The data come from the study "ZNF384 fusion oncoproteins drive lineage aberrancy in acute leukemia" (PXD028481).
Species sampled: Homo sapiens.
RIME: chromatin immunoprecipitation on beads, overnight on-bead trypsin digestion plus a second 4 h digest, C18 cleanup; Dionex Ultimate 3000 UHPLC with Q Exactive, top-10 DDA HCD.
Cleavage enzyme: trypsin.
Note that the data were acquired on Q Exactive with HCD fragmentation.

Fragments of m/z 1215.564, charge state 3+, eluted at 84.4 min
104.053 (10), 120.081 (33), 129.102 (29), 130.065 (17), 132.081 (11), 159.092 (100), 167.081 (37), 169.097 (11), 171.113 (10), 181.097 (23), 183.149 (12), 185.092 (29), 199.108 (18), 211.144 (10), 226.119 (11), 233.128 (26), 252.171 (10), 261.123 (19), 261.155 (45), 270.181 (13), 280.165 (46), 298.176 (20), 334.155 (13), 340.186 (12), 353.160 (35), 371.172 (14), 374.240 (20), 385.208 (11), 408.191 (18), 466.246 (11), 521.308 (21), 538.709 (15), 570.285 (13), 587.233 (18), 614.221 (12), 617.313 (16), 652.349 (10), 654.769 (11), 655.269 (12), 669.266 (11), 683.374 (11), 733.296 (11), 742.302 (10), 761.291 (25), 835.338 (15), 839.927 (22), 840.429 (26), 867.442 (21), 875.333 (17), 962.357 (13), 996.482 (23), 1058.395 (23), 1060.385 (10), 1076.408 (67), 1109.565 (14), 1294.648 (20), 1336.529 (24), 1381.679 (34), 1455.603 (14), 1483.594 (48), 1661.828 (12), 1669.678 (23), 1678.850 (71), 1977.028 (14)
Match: MEESHFNSNPYFWPSIPTVSGQIENTMFINK, probability 0.99
Elemental formula: C165H238N40O50S2
Monoisotopic mass: 3643.6752 Da
Explained intensity: 87%
Backbone bonds with an ion: 19 of 30
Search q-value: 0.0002
Peaks accounted for: 159.09 (imm(W)), 1678.85 (y15), 1076.41 (b9), 1483.59 (b12), 280.17 (PSI-18 internal), 261.16 (y2), 167.08 (PS-18 internal), 353.16 (WPS-18 internal), 1381.68 (y12), 120.08 (imm(F)), 185.09 (PS internal), 129.10 (y1-18), 840.43 (y15^2 13C), 233.13 (PY-28 internal), 761.29 (b6), 1336.53 (b11), 181.10 (PT-18 internal), 996.48 (y8), 1669.68 (b13), 1058.40 (b9-18), 839.93 (y15^2), 867.44 (y7), 521.31 (y4), 298.18 (PSI internal), 374.24 (y3), 1294.65 (y11), 261.12 (PY internal), 199.11 (PT internal), 408.19 (PYF internal), 587.23 (b10^2), 875.33 (b7), 835.34 (b13^2), 538.71 (b9^2), 371.17 (WPS internal), 1455.60 (a12), 1109.57 (y9), 334.16 (FW internal), 570.29 (PTVSGQ internal), 962.36 (b8), 614.22 (b5), 183.15 (IP-28 internal), 1661.83 (y15-17), 733.30 (b12-18^2), 385.21 (PTVS internal), 652.35 (y5), 171.11 (PT-28 internal), 211.14 (IP internal), 742.30 (b12^2), 104.05 (imm(M))